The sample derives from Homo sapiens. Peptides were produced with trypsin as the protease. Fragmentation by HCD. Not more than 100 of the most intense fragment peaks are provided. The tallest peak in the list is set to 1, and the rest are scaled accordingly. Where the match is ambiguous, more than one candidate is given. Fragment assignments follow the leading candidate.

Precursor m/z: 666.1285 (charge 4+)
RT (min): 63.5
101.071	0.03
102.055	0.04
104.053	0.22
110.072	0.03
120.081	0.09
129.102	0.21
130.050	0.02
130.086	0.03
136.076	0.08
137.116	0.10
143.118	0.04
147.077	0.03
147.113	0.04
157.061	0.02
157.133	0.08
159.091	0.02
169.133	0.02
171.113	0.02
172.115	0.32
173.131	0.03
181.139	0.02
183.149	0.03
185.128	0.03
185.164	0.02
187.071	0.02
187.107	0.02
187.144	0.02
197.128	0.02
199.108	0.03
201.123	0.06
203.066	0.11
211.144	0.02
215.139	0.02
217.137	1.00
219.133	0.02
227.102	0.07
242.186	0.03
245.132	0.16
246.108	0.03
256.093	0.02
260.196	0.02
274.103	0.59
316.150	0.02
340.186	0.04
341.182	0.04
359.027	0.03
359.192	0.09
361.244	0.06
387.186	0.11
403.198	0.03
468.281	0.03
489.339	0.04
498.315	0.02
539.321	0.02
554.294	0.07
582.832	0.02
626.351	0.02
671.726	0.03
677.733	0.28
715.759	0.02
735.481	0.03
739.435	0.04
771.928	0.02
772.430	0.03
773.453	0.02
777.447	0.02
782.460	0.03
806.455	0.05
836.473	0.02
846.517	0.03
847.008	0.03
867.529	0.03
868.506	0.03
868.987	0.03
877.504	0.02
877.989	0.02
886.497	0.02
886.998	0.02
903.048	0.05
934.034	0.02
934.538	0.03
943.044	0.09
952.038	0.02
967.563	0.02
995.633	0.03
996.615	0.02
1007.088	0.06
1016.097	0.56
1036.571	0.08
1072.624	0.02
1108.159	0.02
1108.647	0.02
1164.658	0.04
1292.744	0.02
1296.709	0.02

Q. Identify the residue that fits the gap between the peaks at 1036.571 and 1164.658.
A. The spacing comes out at 128.087. That corresponds to lysine (K), residue mass 128.095.

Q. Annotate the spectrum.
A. [(147.113, "y1"), (260.196, "y2"), (361.244, "y3"), (489.339, "y4"), (735.481, "y6"), (1036.571, "y9"), (1164.658, "y10"), (582.832, "y10++"), (1292.744, "y11"), (782.460, "y14++"), (846.517, "y15++"), (903.048, "y16++"), (967.563, "y17++"), (1016.097, "y18++"), (677.733, "y18+++"), (1072.624, "y19++"), (1108.159, "y20++"), (777.447, "y21+++"), (806.455, "y22+++"), (245.132, "b2"), (129.102, "y1-H2O"), (130.086, "y1-NH3"), (242.186, "y2-H2O"), (773.453, "y14-H2O++"), (1007.088, "y18-H2O++"), (217.137, "a2"), (157.133, "internal AI-CO"), (183.149, "internal IP-CO"), (185.128, "internal AI"), (187.071, "internal DA"), (187.144, "internal TL-CO"), (197.128, "internal TL-H2O"), (199.108, "internal PE-CO"), (201.123, "internal IS"), (203.066, "internal SD"), (211.144, "internal IP"), (215.139, "internal TL"), (227.102, "internal PE"), (256.093, "internal SDA-H2O"), (274.103, "internal SDA"), (316.150, "internal ISD"), (340.186, "internal IPE"), (387.186, "internal ISDA"), (468.281, "internal PELK"), (539.321, "internal PELKA"), (626.351, "internal PELKAS"), (102.055, "imm E"), (104.053, "imm M"), (120.081, "imm F")]

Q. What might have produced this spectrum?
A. MISDAIPELKASIKKGEDFVKTLK
Estimated confidence: almost certain, 99%
Next best: none found

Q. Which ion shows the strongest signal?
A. The peak at m/z 217.137 belongs to a2, i.e. the first 2 residues (MI), charge 1+, minus CO.

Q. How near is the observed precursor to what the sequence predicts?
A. That is an error of +1.0 ppm, since the calculated m/z is 666.1278.

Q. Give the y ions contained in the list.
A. y1, y2, y3, y4, y6, y9, y10, y11, y14, y15, y16, y17, y18, y19, y20, y21 and y22.

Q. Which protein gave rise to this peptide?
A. Malate dehydrogenase, mitochondrial (MDH2, P40926), residues 315 to 338.